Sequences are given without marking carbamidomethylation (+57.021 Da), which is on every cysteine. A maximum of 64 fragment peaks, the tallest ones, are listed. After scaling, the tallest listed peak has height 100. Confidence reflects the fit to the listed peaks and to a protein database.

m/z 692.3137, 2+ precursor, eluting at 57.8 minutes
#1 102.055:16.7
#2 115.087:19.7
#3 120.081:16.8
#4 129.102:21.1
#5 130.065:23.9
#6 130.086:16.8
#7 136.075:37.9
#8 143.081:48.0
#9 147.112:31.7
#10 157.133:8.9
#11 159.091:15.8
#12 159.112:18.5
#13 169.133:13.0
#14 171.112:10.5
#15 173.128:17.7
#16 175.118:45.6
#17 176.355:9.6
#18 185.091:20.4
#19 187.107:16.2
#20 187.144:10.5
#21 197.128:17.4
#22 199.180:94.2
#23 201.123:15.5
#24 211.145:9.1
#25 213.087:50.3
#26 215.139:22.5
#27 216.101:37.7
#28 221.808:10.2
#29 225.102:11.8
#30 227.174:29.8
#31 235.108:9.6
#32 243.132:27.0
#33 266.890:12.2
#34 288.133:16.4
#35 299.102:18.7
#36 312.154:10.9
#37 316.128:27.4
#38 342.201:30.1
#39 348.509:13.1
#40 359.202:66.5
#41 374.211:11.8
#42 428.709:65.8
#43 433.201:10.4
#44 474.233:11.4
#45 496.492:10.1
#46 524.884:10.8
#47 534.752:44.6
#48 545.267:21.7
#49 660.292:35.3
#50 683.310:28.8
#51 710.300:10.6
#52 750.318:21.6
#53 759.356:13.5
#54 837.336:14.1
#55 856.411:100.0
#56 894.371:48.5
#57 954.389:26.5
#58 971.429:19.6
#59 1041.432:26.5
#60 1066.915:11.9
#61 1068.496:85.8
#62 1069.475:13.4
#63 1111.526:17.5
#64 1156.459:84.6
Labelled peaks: 175.118: y1 +R; 359.202: y3 +PS; 474.233: y4 +D; 545.267: y5 +A; 660.292: y6 +D; 759.356: y7 +V; 856.411: y8 +P; 428.709: y8++; 971.429: y9 +D; 1068.496: y10 +P; 534.752: y10++; 316.128: b2 +WE; 288.133: a2; 683.310: precursor-H2O++; 312.154: internal DPV; 102.055: imm E; 159.091: imm W
Ranked matches:
1) WEPDPVDADPSR 99%
Modifications: none; Elemental formula: C60H86N16O22; Monoisotopic mass: 1382.6103 Da; Explained intensity: 37%; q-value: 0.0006; Protein match: Anaphase-promoting complex subunit 2 (AXG93_4343s1390, A0A176VVQ1); Position in protein: 607-618

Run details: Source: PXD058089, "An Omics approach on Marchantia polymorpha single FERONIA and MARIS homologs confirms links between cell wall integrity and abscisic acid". The biological material was derived from Marchantia polymorpha. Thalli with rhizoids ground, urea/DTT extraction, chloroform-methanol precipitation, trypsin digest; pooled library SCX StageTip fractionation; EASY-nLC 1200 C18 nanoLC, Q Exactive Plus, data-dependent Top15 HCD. Experimental condition: run type: fraction series; material: thallus with rhizoids; pooled conditions: Tak-1, Tak-2, Mpfer-1, Mpmri-1; extract: strong cation exchange fractionation; fraction: SCX fraction 5. Cleaved with trypsin. For these measurements the instrument was Q Exactive Plus and fragmentation was done by HCD.